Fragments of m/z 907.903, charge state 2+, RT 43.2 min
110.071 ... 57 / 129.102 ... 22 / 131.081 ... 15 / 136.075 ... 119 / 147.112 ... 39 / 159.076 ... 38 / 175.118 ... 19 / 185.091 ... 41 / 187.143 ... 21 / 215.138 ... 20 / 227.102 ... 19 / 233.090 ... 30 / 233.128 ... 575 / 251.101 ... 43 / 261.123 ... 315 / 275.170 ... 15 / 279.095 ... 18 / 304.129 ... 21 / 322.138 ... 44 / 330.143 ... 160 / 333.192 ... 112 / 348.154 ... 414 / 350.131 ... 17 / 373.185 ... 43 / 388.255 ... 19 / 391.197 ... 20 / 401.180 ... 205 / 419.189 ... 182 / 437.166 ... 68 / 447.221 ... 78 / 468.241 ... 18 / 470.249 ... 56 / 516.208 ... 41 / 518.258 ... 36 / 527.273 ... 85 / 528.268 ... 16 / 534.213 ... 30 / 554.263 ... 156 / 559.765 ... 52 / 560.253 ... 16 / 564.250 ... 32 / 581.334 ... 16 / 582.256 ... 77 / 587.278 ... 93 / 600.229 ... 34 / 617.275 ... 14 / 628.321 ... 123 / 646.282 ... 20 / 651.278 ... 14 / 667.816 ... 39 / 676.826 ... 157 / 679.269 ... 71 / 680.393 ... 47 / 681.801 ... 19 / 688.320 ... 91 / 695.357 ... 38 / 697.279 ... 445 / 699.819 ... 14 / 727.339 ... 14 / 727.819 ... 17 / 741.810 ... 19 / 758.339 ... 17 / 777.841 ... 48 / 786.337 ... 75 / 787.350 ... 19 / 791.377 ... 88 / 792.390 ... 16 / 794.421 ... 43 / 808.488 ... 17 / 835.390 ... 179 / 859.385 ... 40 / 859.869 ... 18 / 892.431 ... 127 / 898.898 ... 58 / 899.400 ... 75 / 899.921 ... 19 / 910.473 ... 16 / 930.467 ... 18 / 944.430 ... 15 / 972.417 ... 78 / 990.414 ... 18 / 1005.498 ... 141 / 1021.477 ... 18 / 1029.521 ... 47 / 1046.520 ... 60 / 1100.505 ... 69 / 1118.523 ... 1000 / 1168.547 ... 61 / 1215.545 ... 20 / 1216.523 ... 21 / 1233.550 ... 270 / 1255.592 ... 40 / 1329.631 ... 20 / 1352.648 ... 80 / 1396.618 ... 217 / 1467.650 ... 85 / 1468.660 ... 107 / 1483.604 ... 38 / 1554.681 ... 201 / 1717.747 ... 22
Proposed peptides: {"PYSAYDPETYTGHWK": "99%"}
Elemental formula: C85H111N19O26; Share of listed intensity explained: 75%; From protein: tRNA (uracil-5-)-methyltransferase homolog A (TRMT2A, Q8IZ69); Residues: 300-314; Measured neutral mass: 1813.791 Da; Order not fixed by the main ion series: none
Peak assignments:
mz,ion
110.071,Imm-H
129.102,y(1)-H2O
131.081,int SA-CO
136.075,Imm-Y
147.112,y(1)
159.076,int SA
227.102,int PE
233.090,int YS-H2O
233.128,a(2)
251.101,int YS
261.123,b(2)
279.095,int YD
304.129,int YSA-H2O
322.138,int YSA
330.143,b(3)-H2O
333.192,y(2)
348.154,b(3)
350.131,int AYD
391.197,a(4)
401.180,b(4)-H2O
419.189,b(4)
437.166,int SAYD
470.249,y(3)
527.273,y(4)
554.263,a(5)
559.765,y(9)(2+)
564.250,b(5)-H2O
582.256,b(5)
617.275,y(10)(2+)
628.321,y(5)
679.269,b(6)-H2O
697.279,b(6)
741.810,b(13)(2+)
777.841,y(13)(2+)
791.377,y(6)
859.385,y(14)(2+)
892.431,y(7)
898.898,prec-H2O(2+)
899.400,prec-NH3(2+)
1021.477,y(8)
1100.505,y(9)-H2O
1118.523,y(9)
1215.545,y(10)-H2O
1216.523,y(10)-NH3
1233.550,y(10)
1396.618,y(11)
1467.650,y(12)
1468.660,y(12) M+1
1554.681,y(13)
1717.747,y(14)

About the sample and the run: Sample from Homo sapiens. Fragmentation = HCD.